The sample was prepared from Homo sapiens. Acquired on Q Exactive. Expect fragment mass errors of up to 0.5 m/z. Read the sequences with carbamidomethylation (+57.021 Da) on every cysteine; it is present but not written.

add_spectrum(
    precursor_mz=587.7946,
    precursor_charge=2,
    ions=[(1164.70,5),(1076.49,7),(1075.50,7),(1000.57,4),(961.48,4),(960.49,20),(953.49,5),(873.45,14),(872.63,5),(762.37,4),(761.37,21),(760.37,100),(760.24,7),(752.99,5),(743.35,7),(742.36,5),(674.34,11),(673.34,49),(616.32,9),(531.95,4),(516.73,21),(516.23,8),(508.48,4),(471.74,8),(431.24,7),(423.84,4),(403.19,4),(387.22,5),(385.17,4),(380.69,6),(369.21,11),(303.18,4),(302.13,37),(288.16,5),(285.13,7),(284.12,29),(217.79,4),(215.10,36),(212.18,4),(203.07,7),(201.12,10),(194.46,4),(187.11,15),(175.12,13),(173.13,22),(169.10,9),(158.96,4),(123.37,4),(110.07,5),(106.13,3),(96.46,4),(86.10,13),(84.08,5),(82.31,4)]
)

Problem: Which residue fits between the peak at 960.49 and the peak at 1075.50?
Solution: The step is 115.01; aspartate (D) has residue mass 115.03 and matches it.

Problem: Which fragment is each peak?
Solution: y1 +R at 175.12; y8 at 960.49; y9 +D at 1075.50; b2 +(ac)-GD at 215.10; b4 +AT at 387.22; b9 at 1000.57; y3-NH3 at 385.17; b4-H2O at 369.21; a2 at 187.11; a6 at 616.32; y8 M+1 at 961.48

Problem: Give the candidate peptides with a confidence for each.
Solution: (ac)-GDATRTEVQR (0.99)

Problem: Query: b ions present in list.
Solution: b2, b4 and b9.

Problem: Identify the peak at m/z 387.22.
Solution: Identity of m/z 387.22: b4 - the first 4 residues (GDAT), charge 1+.